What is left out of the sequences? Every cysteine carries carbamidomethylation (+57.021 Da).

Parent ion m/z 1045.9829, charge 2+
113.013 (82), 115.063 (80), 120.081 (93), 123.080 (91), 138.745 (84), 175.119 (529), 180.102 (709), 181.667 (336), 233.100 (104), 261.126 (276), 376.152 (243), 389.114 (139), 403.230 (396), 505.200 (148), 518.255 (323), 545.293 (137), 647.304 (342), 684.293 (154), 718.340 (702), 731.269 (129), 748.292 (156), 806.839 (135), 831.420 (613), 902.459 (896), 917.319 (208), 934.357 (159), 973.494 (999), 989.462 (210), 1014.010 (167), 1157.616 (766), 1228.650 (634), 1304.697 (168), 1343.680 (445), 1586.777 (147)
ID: LM[+15.9949]DENEDAIAAALAEDLDR [near certain]
PTMs: oxidation on M2
Molecular formula: C85H139N23O36S
Backbone bonds with an ion: 14 of 18
Source protein: Aldehyde dehydrogenase (Rv0147, P96824)
Residues: 80-98
Taxon: Mycobacterium tuberculosis
Order taken from the database: L1-M2, N5-E6, I9-A10, L17-D18
Ion assignments:
113.013 82 unknown
115.063 80 unknown
120.081 93 unknown
123.080 91 unknown
138.745 84 unknown
175.119 529 y1
180.102 709 unknown
181.667 336 unknown
233.100 104 unknown
261.126 276 b2
376.152 243 b3
389.114 139 unknown
403.230 396 y3
505.200 148 b4
518.255 323 y4
545.293 137 unknown
647.304 342 y5
684.293 154 unknown
718.340 702 y6
731.269 129 unknown
748.292 156 b6
806.839 135 unknown
831.420 613 y7
902.459 896 y8
917.319 208 b8-NH3
934.357 159 b8
973.494 999 y9
989.462 210 unknown
1014.010 167 unknown
1157.616 766 y11
1228.650 634 y12
1304.697 168 unknown
1343.680 445 y13
1586.777 147 y15

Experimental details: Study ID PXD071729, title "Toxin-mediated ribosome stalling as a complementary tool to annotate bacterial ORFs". Sampled organism(s): Mycobacterium tuberculosis H37Rv. Protein digestion was performed with trypsin. Mass spectrometer: Orbitrap Eclipse.